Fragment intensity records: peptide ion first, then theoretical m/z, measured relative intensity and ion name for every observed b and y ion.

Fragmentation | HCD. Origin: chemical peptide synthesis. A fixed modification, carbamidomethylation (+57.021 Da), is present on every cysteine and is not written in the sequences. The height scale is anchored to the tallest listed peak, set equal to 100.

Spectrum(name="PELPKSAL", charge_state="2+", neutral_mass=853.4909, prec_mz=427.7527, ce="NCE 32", data={227.103: (100.00, "b2"), 515.319: (98.00, "y5"), 628.403: (32.01, "y6"), 340.187: (25.00, "b3"), 132.102: (17.00, "y1"), 418.266: (15.00, "y4"), 362.205: (10.00, "b7++"), 757.445: (10.00, "y7"), 203.139: (9.00, "y2"), 326.687: (5.00, "b6++"), 565.334: (3.00, "b5"), 283.171: (2.00, "b5++"), 290.171: (2.00, "y3"), 437.239: (2.00, "b4"), 652.366: (2.00, "b6"), 723.404: (2.00, "b7")})

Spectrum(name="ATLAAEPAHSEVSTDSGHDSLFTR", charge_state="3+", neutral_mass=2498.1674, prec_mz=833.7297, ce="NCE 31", data={971.948: (100.00, "y18++"), 1071.988: (26.00, "y20++"), 1107.506: (26.00, "y21++"), 1322.597: (22.00, "y12"), 887.903: (21.00, "y16++"), 623.351: (20.00, "y5"), 1019.490: (20.00, "y9"), 1637.740: (17.00, "y15"), 286.176: (15.00, "b3"), 357.213: (15.00, "b4"), 738.378: (15.00, "y6"), 510.249: (14.00, "y9++"), 173.092: (13.00, "b2"), 819.374: (11.00, "y15++"), 438.222: (10.00, "y7++"), 661.802: (9.00, "y12++"), 1036.469: (9.00, "y19++"), 1164.049: (9.00, "y22++"), 1421.666: (9.00, "y13"), 428.250: (8.00, "b5"), 923.422: (7.00, "y17++"), 1134.517: (7.00, "y10"), 175.119: (6.00, "y1"), 423.235: (6.00, "y3"), 875.437: (6.00, "y7"), 932.458: (6.00, "y8"), 1235.565: (6.00, "y11"), 1550.708: (5.00, "y14"), 618.286: (3.00, "y11++"), 276.167: (2.00, "y2"), 466.733: (2.00, "y8++"), 557.293: (2.00, "b6"), 711.336: (2.00, "y13++"), 862.442: (2.00, "b9")})

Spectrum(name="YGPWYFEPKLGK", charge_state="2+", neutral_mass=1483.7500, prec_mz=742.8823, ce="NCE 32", data={542.366: (100.00, "y5"), 981.540: (60.99, "y8"), 818.477: (56.01, "y7"), 632.840: (43.99, "y10++"), 204.134: (27.00, "y2"), 317.218: (25.00, "y3"), 1167.620: (18.99, "y9"), 147.113: (17.00, "y1"), 671.409: (17.00, "y6"), 661.351: (15.00, "y11++"), 318.145: (14.00, "b3"), 504.224: (14.00, "b4"), 221.092: (8.00, "b2"), 584.313: (7.00, "y9++"), 667.287: (7.00, "b5"), 445.313: (6.00, "y4"), 1264.672: (3.00, "y10"), 814.356: (2.00, "b6"), 943.398: (2.00, "b7"), 1321.694: (2.00, "y11"), 1281.630: (1.00, "b10")})

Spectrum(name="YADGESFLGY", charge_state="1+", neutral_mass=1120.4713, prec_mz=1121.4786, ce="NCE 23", data={883.383: (100.00, "b8"), 770.299: (47.00, "b7"), 940.405: (36.01, "b9"), 536.199: (18.01, "b5"), 623.231: (17.00, "b6"), 586.287: (12.00, "y5"), 887.378: (11.00, "y8"), 772.351: (5.00, "y7"), 352.187: (4.00, "y3"), 499.255: (4.00, "y4"), 350.135: (3.00, "b3"), 958.415: (3.00, "y9"), 235.108: (2.00, "b2"), 407.156: (2.00, "b4"), 715.330: (2.00, "y6")})

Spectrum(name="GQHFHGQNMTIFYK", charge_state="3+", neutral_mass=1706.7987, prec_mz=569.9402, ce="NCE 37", data={310.176: (100.00, "y2"), 147.113: (89.99, "y1"), 457.245: (74.02, "y3"), 453.702: (70.02, "b8++"), 323.146: (41.99, "b3"), 186.087: (37.99, "b2"), 607.274: (33.01, "b5"), 671.376: (33.01, "y5"), 519.222: (31.01, "b9++"), 569.746: (28.00, "b10++"), 570.329: (28.00, "y4"), 470.215: (23.00, "b4"), 396.680: (18.99, "b7++"), 906.397: (18.01, "b8"), 304.140: (15.00, "b5++"), 792.354: (14.00, "b7"), 664.295: (13.00, "b6"), 332.651: (12.00, "b6++"), 1101.540: (12.00, "y9"), 916.460: (11.00, "y7"), 802.417: (10.00, "y6"), 1238.599: (9.00, "y10"), 619.803: (8.00, "y10++"), 626.288: (8.00, "b11++"), 761.867: (6.00, "y12++"), 1037.437: (6.00, "b9"), 693.337: (4.00, "y11++"), 1138.485: (4.00, "b10")})

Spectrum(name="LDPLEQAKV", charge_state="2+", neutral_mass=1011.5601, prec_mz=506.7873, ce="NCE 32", data={392.732: (100.00, "y7++"), 784.456: (50.00, "y7"), 574.320: (26.00, "y5"), 229.118: (22.00, "b2"), 687.404: (22.00, "y6"), 246.181: (8.00, "y2"), 445.277: (7.00, "y4"), 118.086: (6.00, "y1"), 899.483: (6.00, "y8"), 317.218: (5.00, "y3"), 326.171: (3.00, "b3"), 450.245: (3.00, "y8++")})

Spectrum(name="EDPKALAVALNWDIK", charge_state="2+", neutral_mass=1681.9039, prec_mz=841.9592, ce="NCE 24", data={719.924: (100.00, "y13++"), 1029.573: (10.61, "y9"), 859.467: (9.09, "y7"), 958.536: (9.09, "y8"), 260.197: (7.57, "y2"), 1142.657: (7.57, "y10"), 1213.694: (7.57, "y11"), 541.262: (4.54, "b5"), 654.346: (4.54, "b6"), 675.346: (4.54, "y5"), 788.430: (4.54, "y6"), 824.451: (4.54, "b8"), 725.383: (3.03, "b7"), 147.113: (1.52, "y1"), 375.224: (1.52, "y3"), 1423.722: (1.52, "b13")})

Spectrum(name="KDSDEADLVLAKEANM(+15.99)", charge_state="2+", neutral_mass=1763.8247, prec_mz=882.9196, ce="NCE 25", data={792.392: (100.00, "y7"), 973.447: (83.98, "b9"), 679.308: (75.00, "y6"), 800.397: (68.02, "b15++"), 608.271: (60.01, "y5"), 280.096: (56.98, "y2"), 761.295: (54.98, "b7"), 891.460: (45.00, "y8"), 1086.531: (45.00, "b10"), 446.188: (37.99, "b4"), 1157.568: (35.01, "b11"), 1004.544: (33.01, "y9"), 351.133: (30.00, "y3"), 646.268: (28.00, "b6"), 743.375: (26.00, "b14++"), 244.129: (23.00, "b2"), 166.053: (22.00, "y1"), 707.857: (22.00, "b13++"), 480.176: (18.99, "y4"), 575.231: (18.99, "b5"), 1119.571: (16.00, "y10"), 1190.609: (12.00, "y11"), 1285.663: (12.00, "b12"), 1319.651: (8.00, "y12"), 331.161: (7.00, "b3"), 1414.706: (4.00, "b13"), 818.872: (3.00, "y15++"), 1485.743: (3.00, "b14"), 487.227: (2.00, "b9++"), 543.769: (2.00, "b10++")})

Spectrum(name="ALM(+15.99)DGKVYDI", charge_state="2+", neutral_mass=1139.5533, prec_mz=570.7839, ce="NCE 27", data={956.439: (100.00, "y8"), 478.723: (72.02, "y8++"), 809.404: (60.01, "y7"), 247.129: (50.98, "y2"), 185.128: (49.00, "b2"), 1009.466: (43.99, "b9"), 132.102: (37.99, "y1"), 894.439: (32.01, "b8"), 535.265: (28.00, "y9++"), 731.376: (28.00, "b7"), 505.237: (25.00, "b9++"), 694.377: (21.00, "y6"), 332.164: (12.00, "b3"), 410.192: (9.00, "y3"), 632.307: (9.00, "b6"), 447.191: (5.00, "b4"), 637.356: (5.00, "y5"), 504.212: (3.00, "b5"), 447.723: (2.00, "b8++"), 509.261: (2.00, "y4"), 1069.523: (1.00, "y9")})

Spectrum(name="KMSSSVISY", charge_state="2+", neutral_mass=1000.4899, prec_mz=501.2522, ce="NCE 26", data={269.113: (100.00, "y2"), 733.391: (91.99, "b7"), 182.081: (52.98, "y1"), 620.307: (46.00, "b6"), 820.423: (36.01, "b8"), 410.715: (9.00, "b8++"), 382.197: (5.00, "y3"), 367.199: (3.00, "b7++"), 521.239: (3.00, "b5"), 347.175: (2.00, "b3"), 260.143: (1.00, "b2")})

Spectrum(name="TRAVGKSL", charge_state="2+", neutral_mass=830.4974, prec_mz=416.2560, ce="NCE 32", data={613.378: (100.00, "b6"), 350.709: (60.01, "b7++"), 485.283: (52.00, "b5"), 219.134: (49.00, "y2"), 132.102: (29.00, "y1"), 428.262: (28.00, "b4"), 503.319: (10.00, "y5"), 700.410: (9.00, "b7"), 258.156: (8.00, "b2"), 329.193: (8.00, "b3"), 307.193: (6.00, "b6++"), 404.250: (3.00, "y4"), 347.229: (2.00, "y3"), 574.356: (2.00, "y6"), 365.732: (1.00, "y7++")})

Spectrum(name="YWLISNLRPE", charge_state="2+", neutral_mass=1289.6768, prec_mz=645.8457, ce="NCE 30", data={941.541: (100.00, "y8"), 350.150: (95.02, "b2"), 715.373: (73.00, "y6"), 828.457: (72.02, "y7"), 463.234: (28.00, "b3"), 628.341: (14.00, "y5"), 245.113: (12.00, "y2"), 401.214: (7.00, "y3"), 514.298: (6.00, "y4"), 1046.578: (6.00, "b8"), 471.274: (3.00, "y8++"), 1127.621: (3.00, "y9"), 576.318: (2.00, "b4"), 564.314: (1.00, "y9++"), 777.393: (1.00, "b6")})

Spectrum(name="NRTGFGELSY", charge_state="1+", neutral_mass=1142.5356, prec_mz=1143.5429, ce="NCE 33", data={762.353: (100.00, "b7"), 962.469: (50.00, "b9"), 271.151: (46.00, "b2"), 372.199: (20.00, "b3"), 875.437: (16.00, "b8"), 873.399: (13.00, "y8"), 429.220: (12.00, "b4"), 576.289: (11.00, "b5"), 633.310: (10.00, "b6"), 1029.500: (10.00, "y9"), 269.113: (7.00, "y2"), 715.330: (6.00, "y6"), 772.351: (6.00, "y7"), 382.197: (5.00, "y3")})

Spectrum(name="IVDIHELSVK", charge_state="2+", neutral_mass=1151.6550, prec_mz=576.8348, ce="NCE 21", data={470.759: (100.00, "y8++"), 940.510: (75.00, "y8"), 213.160: (58.01, "b2"), 520.293: (56.01, "y9++"), 328.187: (37.99, "b3"), 712.399: (37.01, "y6"), 575.340: (17.00, "y5"), 147.113: (14.00, "y1"), 825.483: (12.00, "y7"), 441.271: (11.00, "b4"), 578.330: (11.00, "b5"), 333.213: (10.00, "y3"), 413.245: (9.00, "y7++"), 446.297: (7.00, "y4"), 707.372: (5.00, "b6"), 820.456: (5.00, "b7"), 1039.578: (5.00, "y9"), 246.181: (4.00, "y2"), 356.703: (3.00, "y6++"), 907.488: (3.00, "b8"), 1006.557: (3.00, "b9")})